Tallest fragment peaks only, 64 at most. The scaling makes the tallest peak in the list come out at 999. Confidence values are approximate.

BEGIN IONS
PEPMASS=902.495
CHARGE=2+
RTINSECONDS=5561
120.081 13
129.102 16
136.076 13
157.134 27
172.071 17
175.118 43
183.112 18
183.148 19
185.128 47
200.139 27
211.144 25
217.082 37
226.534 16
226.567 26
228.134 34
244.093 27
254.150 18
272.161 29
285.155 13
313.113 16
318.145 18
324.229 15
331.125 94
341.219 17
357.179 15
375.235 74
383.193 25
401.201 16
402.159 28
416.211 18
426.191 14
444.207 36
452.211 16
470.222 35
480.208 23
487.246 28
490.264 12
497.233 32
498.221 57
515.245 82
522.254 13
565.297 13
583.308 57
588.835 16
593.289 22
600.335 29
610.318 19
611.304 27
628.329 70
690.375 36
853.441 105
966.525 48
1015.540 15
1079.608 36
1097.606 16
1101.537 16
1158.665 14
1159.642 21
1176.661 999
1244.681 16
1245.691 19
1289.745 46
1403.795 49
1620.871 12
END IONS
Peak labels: imm(Y) 136.076, a2 157.134, y1 175.118, internal IP-CO 183.148, b2 185.128, internal NI-CO 200.139, internal IP 211.144, internal SE 217.082, internal NI 228.134, internal EN 244.093, b3-H2O 254.150, b3 272.161, internal SEN-H2O 313.113, internal IPL 324.229, internal SEN 331.125, internal ENI 357.179, y3 375.235, b4-H2O 383.193, b4 401.201, internal ASEN 402.159, internal SENI 444.207, y4 490.264, b5-H2O 497.233, b5-NH3 498.221, b5 515.245, y10^2+ 588.835, a6 600.335, b6-H2O 610.318, b6-NH3 611.304, b6 628.329, y6 690.375, y7 853.441, y8 966.525, y9 1079.608, y10-NH3 1159.642, y10 1176.661, y11 1289.745, y12 1403.795
Suggested sequence: LASENIPLIYTVN(+0.98)SLR
Posterior probability: 0.30
Lower-ranked matches: IASENLPLIYTVN(+0.98)SLR (0.30); LASENLPLIYTVN(+0.98)SLR (0.30)
I/L variants: identical fragment masses.
Measured neutral mass: 1802.975 Da

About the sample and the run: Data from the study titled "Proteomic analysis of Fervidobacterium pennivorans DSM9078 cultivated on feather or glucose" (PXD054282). The sample material stems from Fervidobacterium pennivorans DSM 9078. Sample details: strain: DSM 9078; genome: CP003260. The proteins underwent trypsin digestion. Note that the instrument was Orbitrap Exploris 480.